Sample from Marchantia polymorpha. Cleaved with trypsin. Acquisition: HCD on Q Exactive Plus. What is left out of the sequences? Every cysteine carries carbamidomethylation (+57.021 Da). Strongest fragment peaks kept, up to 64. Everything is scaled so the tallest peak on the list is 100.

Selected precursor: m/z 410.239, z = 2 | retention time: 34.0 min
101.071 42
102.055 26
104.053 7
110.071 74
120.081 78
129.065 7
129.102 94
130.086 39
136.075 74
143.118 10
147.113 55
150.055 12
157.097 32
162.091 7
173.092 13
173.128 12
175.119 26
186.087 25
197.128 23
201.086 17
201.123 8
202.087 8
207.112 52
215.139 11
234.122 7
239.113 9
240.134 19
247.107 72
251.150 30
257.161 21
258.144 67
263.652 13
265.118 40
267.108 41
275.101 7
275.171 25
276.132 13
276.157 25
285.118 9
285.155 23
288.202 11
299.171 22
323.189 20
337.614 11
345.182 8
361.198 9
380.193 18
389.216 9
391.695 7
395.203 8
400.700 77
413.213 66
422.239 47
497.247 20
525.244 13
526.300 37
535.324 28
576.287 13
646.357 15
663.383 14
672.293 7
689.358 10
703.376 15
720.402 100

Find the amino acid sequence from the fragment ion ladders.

The precursor at m/z 410.239 with charge 2+ has a neutral mass of 818.463 Da.

From the C-terminus, the y series, with water plus one proton (19.018) as its origin:
y1 147.113: +128.095 = K
y2 275.171: +128.058 = Q
y3 422.239: +147.068 = F
y4 535.324: +113.085 = L/I
y5 663.383: +128.059 = Q
y6 720.402: +57.019 = G
How far from the last y ion to MH+? 99.07 = V

b series from the N-terminal end, starting value H+ (1.007):
b 157.097: +156.090 = a gap (could be R, or G + V, in either order)
b 285.155: +128.058 = Q

Peptide: VGQIFQK | calculated mass: 818.465 Da. These steps cannot tell L from I.

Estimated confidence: confident
Assigned peaks: 101.071 immonium Q | 120.081 immonium F | 129.102 a2 | 130.086 y1-NH3 | 147.113 y1 | 157.097 b2 | 257.161 a3 | 258.144 y2-NH3 | 275.171 y2 | 285.155 b3 | 299.171 internal-GQI | 389.216 internal-QIF | 422.239 y3 | 535.324 y4 | 646.357 y5-NH3 | 663.383 y5 | 703.376 y6-NH3 | 720.402 y6